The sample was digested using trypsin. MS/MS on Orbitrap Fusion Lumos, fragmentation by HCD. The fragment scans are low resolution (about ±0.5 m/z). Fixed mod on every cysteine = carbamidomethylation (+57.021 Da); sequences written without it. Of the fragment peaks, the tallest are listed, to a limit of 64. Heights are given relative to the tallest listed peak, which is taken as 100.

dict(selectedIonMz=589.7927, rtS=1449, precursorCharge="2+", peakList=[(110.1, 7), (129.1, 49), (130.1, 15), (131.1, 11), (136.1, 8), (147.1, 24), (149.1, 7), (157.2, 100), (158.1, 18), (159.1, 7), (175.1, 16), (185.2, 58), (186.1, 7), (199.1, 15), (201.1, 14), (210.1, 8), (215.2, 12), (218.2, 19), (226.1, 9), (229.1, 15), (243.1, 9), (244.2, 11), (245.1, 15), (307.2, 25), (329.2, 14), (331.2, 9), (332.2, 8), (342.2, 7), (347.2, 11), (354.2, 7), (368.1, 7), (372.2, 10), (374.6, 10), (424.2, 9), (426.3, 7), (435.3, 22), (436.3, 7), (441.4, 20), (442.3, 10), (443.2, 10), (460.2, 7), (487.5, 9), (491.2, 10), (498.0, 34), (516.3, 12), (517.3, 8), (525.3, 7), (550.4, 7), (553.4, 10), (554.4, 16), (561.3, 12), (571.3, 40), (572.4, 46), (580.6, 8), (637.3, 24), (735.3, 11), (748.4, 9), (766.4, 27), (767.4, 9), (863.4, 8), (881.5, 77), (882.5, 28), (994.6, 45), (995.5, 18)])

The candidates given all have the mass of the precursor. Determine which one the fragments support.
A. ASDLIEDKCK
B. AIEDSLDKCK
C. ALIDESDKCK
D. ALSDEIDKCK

C

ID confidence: 0.99
Ions assigned:
a2 157.2
y7 881.5
b2 185.2
y1-H2O 129.1
y8 994.6
y8 2+ 498.0
y7 M+1 882.5
y6 766.4
y2 307.2
y5 637.3
y1 147.1
y3 435.3
y7 2+ 441.4
y8 M+1 995.5
y9 2+ 554.4
y6-H2O 748.4
y6 M+1 767.4
y7-H2O 863.4
y3 M+1 436.3
y4 550.4
b5-NH3 525.3